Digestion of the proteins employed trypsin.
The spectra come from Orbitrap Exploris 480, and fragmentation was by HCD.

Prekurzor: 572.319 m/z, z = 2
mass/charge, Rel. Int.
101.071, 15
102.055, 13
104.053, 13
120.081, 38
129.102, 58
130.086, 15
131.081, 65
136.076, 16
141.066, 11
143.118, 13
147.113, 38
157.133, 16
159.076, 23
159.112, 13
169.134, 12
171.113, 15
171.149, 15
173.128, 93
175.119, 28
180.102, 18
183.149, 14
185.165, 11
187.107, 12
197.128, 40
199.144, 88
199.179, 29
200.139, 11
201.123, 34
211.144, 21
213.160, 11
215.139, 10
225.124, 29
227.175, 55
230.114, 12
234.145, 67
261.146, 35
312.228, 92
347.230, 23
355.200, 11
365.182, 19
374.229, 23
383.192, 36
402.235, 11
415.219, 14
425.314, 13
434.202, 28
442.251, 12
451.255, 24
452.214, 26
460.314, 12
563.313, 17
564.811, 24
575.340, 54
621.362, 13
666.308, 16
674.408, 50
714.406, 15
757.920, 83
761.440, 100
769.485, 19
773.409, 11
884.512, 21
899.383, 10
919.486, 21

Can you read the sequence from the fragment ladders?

The precursor has m/z 572.319 and charge 2+, which gives a neutral mass of 1142.623 Da.

The y ions, taken from the C-terminus, build up from water plus a proton (19.018):
y1 147.113: +128.095 = K
y2 234.145: +87.032 = S
y3 347.230: +113.085 = L/I
y4 460.314: +113.084 = L/I
y5 575.340: +115.026 = D
y6 674.408: +99.068 = V
y7 761.440: +87.032 = S
Delta (MH+ - last y): 382.19 = a stretch of undetermined residues

The b series is read from the N-terminus and starts from a proton (1.007):
b(n) 225.124: +224.117 = a stretch of undetermined residues
b(n) 383.192: +158.068 = possibly A + S, or G + T (order not shown)

These singly charged ions give only part of the sequence: [gap 224.117][gap 158.068]SVDLLSK. L stands for leucine or isoleucine, which have the same mass.

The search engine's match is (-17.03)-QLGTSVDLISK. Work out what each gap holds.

The gap of 224.117 is (-17.03)-QL, calculated 224.116.
The gap of 158.068 is GT, calculated 158.069.
Calculated mass 1142.618 Da; observed 1142.623 Da.

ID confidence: 0.99
Annotated peaks: 101.071 immonium Q, 129.102 y1-H2O, 130.086 y1-NH3, 147.113 y1, 197.128 a2, 225.124 b2, 234.145 y2, 347.230 y3, 355.200 a4, 365.182 b4-H2O, 383.192 b4, 415.219 internal SVDL, 451.255 y9-H2O^2+, 452.214 b5-H2O, 460.314 y4, 563.313 precursor-H2O^2+, 575.340 y5, 666.308 b7-H2O, 674.408 y6, 761.440 y7